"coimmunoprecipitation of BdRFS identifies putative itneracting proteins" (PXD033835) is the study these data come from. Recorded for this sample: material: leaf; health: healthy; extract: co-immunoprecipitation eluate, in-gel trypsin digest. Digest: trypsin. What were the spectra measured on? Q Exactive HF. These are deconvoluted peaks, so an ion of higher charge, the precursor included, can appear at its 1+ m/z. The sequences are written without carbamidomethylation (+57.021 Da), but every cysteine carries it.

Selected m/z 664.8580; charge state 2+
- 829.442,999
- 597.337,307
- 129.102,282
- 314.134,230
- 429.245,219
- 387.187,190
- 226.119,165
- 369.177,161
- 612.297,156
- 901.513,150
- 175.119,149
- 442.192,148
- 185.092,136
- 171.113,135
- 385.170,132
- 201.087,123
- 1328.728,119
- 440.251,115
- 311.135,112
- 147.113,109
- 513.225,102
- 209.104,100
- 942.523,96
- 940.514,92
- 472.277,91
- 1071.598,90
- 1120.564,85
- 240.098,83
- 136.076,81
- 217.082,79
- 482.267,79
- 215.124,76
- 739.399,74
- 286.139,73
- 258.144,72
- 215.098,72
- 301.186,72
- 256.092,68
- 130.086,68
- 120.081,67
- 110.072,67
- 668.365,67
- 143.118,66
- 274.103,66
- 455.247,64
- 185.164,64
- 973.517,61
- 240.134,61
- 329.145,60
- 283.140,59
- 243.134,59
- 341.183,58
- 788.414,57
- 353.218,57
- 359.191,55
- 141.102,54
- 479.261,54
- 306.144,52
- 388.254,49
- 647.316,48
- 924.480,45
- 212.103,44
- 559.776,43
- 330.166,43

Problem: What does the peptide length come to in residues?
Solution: Residues: 14.

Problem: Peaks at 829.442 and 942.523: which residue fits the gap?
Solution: Spacing 113.081 -> leucine or isoleucine (L/I), residue mass 113.084.

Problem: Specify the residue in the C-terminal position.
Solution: K = lysine.

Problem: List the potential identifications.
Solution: LGSELPASADAVAK - 99%

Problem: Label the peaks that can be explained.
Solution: 129.102: y1-H2O; 130.086: y1-NH3; 143.118: a2; 147.113: y1; 171.113: b2; 240.134: b3-H2O; 256.092: int GSE-H2O; 258.144: b3; 274.103: int GSE; 286.139: int DAV; 330.166: int SEL; 359.191: a4; 369.177: b4-H2O; 387.187: b4; 388.254: y4; 442.192: int PASAD; 668.365: b7; 829.442: y9; 942.523: y10

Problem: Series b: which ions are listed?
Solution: b2, b3, b4 and b7.

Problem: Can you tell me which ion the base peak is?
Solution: The ion y9 accounts for m/z 829.442: the last 9 residues (PASADAVAK), charge 1+.

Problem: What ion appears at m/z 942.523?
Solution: m/z: 942.523 | Ion: y10 | Description: the last 10 residues (LPASADAVAK), charge 1+